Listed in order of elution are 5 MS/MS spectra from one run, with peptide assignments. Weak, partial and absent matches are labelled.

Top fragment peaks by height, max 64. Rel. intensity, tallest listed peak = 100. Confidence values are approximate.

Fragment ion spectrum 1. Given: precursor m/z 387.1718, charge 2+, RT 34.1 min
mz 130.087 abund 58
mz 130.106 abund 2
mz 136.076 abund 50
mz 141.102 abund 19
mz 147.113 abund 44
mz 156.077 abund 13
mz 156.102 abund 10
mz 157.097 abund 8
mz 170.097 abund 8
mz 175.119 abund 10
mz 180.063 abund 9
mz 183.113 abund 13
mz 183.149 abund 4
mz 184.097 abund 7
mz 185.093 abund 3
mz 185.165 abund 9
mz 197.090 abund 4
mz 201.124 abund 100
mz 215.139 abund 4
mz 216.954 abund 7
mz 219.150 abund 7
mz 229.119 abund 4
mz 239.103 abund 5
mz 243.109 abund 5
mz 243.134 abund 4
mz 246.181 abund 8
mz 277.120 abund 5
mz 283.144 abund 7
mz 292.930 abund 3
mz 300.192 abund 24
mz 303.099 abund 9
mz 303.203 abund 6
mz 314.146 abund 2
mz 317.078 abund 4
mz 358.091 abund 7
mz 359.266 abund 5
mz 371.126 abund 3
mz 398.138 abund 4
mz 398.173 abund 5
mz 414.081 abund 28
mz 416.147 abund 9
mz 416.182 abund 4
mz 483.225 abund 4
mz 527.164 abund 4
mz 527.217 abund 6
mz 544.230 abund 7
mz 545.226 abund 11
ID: unknown

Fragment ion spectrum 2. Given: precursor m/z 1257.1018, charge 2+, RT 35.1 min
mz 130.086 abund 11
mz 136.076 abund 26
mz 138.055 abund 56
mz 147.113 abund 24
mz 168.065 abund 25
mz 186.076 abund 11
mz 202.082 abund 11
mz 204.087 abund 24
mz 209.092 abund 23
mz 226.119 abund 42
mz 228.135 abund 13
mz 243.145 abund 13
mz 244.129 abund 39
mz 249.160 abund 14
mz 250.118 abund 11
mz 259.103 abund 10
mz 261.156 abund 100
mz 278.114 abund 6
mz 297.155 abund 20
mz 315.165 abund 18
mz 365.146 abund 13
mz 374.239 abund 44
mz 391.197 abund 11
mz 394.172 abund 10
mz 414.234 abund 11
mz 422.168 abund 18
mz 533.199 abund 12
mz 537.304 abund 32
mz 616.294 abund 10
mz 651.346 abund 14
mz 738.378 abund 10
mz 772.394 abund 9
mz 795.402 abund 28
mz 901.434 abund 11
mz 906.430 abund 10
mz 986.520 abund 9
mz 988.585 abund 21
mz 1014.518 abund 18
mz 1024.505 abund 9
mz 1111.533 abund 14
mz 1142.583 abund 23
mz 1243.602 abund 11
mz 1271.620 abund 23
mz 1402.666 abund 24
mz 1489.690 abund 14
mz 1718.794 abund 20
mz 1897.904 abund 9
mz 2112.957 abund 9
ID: no confident match

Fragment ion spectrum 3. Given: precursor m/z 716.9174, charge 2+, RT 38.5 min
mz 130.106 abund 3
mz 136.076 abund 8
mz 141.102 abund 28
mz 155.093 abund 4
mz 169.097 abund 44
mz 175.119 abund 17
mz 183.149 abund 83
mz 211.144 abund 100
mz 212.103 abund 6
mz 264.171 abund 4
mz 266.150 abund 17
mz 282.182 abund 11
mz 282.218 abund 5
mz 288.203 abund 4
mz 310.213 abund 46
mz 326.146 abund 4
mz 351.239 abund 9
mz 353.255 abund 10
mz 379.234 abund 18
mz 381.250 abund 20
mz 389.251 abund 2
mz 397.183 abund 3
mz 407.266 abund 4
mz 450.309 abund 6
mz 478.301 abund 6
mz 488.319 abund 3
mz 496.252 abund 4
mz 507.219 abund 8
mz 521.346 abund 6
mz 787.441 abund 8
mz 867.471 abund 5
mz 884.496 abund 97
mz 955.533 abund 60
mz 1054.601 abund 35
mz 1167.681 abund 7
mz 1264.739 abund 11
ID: unassigned

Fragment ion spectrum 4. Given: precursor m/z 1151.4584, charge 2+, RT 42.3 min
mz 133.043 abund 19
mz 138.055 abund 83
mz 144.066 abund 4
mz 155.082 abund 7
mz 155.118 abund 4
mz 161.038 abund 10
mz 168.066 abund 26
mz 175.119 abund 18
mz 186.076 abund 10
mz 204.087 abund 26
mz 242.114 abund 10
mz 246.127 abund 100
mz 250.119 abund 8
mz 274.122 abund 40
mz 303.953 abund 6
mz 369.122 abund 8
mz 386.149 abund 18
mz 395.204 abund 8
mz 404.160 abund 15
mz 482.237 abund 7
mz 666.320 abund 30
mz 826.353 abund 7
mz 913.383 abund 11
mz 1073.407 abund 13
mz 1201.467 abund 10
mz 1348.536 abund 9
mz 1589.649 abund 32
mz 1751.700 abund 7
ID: no reliable match

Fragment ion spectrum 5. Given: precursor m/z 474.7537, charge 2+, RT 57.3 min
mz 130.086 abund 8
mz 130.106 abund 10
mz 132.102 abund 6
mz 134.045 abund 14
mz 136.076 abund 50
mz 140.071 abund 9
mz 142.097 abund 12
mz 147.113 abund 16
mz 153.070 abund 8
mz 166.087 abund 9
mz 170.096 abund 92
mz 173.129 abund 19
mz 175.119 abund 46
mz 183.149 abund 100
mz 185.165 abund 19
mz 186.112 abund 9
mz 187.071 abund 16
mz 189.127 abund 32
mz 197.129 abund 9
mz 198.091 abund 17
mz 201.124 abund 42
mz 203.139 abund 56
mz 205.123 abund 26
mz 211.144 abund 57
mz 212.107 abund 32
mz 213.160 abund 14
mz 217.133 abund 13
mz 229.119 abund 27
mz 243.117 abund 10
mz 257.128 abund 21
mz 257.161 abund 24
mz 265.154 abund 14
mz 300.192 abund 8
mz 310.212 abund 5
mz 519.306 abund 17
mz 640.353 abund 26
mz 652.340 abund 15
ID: unassigned

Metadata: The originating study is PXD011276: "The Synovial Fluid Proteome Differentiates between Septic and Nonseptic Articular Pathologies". Species: Equus caballus. Sample details: material: synovial fluid; health: osteoarthritis; extract: ProteoMiner low-abundance protein enrichment, on-bead tryptic digest. Proteins were digested with trypsin. Run on Q Exactive.